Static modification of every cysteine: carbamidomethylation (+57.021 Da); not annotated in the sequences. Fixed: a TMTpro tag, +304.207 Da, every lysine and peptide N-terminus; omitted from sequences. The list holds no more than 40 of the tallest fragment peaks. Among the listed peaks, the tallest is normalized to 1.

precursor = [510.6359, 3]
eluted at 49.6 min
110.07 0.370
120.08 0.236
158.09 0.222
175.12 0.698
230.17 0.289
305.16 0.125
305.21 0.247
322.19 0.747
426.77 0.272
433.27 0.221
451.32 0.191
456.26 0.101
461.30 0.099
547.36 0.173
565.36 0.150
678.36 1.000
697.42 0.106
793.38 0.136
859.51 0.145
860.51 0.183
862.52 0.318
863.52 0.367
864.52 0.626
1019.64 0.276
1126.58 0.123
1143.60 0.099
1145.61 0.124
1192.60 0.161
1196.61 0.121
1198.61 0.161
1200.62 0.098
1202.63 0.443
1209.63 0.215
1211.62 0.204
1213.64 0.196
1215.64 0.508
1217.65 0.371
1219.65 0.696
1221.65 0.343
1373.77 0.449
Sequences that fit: {"KDVQEFR": 0.99}
PTMs: only the fixed ones | Molecular formula: C56[13C]14H114N14[15N]4O19 | Theoretical neutral mass: 1528.8859 Da | Share of listed intensity explained: 32% | Bonds covered: 4 of 6 | Species: Mus musculus | Precursor neutral mass: 1528.886 Da | Residues the ladder does not order: V3-E5
Assignments: 678.36 y5, 322.19 y2, 175.12 y1, 426.77 b2^2, 305.21 tag ion, 120.08 imm(F), 158.09 y1-NH3, 793.38 y6, 305.16 y2-NH3

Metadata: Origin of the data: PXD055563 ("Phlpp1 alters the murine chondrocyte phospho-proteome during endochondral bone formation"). Taxonomy: Mus musculus. For digestion, trypsin was used. MS/MS acquired on Orbitrap Fusion Lumos.